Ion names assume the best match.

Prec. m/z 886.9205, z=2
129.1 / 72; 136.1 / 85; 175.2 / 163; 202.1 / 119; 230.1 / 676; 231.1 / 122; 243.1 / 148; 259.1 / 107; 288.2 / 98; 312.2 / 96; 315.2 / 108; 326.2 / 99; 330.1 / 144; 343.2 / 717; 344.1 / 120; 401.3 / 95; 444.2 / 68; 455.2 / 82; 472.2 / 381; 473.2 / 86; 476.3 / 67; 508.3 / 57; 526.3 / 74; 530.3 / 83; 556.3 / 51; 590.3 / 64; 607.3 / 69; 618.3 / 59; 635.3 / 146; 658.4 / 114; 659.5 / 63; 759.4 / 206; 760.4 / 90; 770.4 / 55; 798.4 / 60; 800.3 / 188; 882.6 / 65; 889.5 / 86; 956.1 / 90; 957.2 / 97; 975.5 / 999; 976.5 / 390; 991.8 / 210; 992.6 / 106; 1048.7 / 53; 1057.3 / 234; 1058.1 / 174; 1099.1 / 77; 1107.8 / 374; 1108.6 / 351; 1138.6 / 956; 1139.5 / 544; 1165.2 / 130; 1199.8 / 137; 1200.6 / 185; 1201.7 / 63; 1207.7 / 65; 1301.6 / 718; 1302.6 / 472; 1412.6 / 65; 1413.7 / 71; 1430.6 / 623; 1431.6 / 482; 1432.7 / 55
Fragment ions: 175.2 y1, 288.2 y2, 401.3 y3, 530.3 y4, 658.4 y5, 759.4 y6, 975.5 y8, 1138.6 y9, 1301.6 y10, 1430.6 y11, 230.1 b2, 343.2 b3, 472.2 b4, 635.3 b5, 798.4 b6, 1412.6 y11-H2O, 1413.7 y11-NH3, 326.2 b3-NH3, 455.2 b4-NH3, 618.3 b5-NH3, 202.1 a2, 315.2 a3, 444.2 a4, 607.3 a5, 770.4 a6, 136.1 imm. Y, 473.2 b4 13C, 659.5 y5 13C, 760.4 y6 13C, 976.5 y8 13C, 1139.5 y9 13C, 1302.6 y10 13C, 1431.6 y11 13C
Candidate: NDIEYYSETQELLR
P(correct): 0.99
Lower-ranked matches: none found
PTMs: none
Formula: C77H117N19O29
Calculated mass: 1771.8265 Da
Protein: Ubiquitin carboxyl-terminal hydrolase CYLD (Cyld, Q80TQ2)
Residues: 624-637
Stretches of unproven order: N1-D2, S7-E8

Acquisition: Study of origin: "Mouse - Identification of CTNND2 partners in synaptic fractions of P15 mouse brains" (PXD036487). The sample derives from Mus musculus. Conditions of this sample: strain: Swiss; material: brain synaptic membrane fraction; time: postnatal day 15. Digest: trypsin. Instrument: Orbitrap Fusion; fragmentation: HCD. The fragment scans are low resolution (about ±0.5 m/z).